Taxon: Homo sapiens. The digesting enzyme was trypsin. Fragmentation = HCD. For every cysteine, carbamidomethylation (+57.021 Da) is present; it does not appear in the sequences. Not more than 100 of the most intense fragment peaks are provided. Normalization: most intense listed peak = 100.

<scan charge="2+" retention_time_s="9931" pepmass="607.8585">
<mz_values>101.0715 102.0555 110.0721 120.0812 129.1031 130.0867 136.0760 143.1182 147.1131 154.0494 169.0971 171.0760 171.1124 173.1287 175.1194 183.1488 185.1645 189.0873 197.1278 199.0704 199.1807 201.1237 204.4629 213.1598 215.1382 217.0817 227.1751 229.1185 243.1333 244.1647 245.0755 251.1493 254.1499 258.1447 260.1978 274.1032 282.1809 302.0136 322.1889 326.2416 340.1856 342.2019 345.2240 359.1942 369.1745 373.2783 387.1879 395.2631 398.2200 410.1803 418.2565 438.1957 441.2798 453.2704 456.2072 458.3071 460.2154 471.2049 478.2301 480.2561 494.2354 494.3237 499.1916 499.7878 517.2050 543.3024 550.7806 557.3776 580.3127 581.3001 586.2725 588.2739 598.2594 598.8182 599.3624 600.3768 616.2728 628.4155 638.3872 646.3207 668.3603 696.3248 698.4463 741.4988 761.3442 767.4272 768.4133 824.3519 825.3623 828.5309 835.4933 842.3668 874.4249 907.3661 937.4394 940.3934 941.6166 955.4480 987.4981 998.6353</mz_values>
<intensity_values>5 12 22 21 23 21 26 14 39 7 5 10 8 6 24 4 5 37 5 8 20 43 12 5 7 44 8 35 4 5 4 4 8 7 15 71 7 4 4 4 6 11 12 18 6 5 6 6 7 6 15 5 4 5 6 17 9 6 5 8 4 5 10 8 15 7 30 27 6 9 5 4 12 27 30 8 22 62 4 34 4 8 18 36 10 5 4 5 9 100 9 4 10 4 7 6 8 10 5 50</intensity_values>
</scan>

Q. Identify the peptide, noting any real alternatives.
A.
  SEGLSLAVLAVR: 99%

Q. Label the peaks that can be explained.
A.
m/z 102.0555: imm E
m/z 175.1194: y1
m/z 189.0873: a2
m/z 199.0704: b2-H2O
m/z 217.0817: b2
m/z 258.1447: internal GLS
m/z 274.1032: b3
m/z 345.2240: y3
m/z 359.1942: a4
m/z 369.1745: b4-H2O
m/z 387.1879: b4
m/z 441.2798: y4-NH3
m/z 456.2072: b5-H2O
m/z 458.3071: y4
m/z 557.3776: y5
m/z 628.4155: y6
m/z 741.4988: y7
m/z 828.5309: y8
m/z 941.6166: y9
m/z 998.6353: y10

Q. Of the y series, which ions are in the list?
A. y1, y3, y4, y5, y6, y7, y8, y9 and y10.

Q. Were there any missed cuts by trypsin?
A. Count: 0.

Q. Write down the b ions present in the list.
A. b2, b3 and b4.

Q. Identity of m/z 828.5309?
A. The peak at m/z 828.5309 is the ion y8, which here means the last 8 residues (SLAVLAVR), charge 1+.